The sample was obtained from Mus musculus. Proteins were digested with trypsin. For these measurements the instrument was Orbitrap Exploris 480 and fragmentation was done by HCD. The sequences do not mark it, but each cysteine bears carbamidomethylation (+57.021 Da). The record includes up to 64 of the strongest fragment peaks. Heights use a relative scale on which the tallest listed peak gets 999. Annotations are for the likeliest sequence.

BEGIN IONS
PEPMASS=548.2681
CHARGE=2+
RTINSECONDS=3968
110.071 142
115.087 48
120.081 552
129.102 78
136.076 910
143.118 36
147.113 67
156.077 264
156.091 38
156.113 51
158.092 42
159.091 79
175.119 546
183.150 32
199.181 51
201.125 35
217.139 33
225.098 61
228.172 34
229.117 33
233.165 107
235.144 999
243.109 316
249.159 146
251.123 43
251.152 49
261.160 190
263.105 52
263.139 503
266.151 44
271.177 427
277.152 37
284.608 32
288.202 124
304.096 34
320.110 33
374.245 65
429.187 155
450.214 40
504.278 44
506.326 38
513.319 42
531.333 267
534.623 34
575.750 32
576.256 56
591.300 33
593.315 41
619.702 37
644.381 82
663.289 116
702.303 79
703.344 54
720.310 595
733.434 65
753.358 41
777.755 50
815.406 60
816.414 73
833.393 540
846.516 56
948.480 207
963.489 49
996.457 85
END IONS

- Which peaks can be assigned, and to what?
  y1 +H (156.077), y2 +S (243.109), y3 +W (429.187), y4 +F (576.256), y5 +S (663.289), y6 +G (720.310), y7 +I (833.393), y8 +Y (996.457), b2 +VY (263.139), y2-H2O (225.098), y6-H2O (702.303), a2 (235.144), imm(H) (110.071), imm(F) (120.081), imm(Y) (136.076), imm(W) (159.091)

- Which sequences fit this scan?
  VYIGSFWSH
Certainty: very high

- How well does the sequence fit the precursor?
  Calc. m/z 548.2665, error +2.8 ppm.

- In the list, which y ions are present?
  y1, y2, y3, y4, y5, y6, y7 and y8.

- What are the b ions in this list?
  b2.

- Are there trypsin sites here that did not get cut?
  None were missed.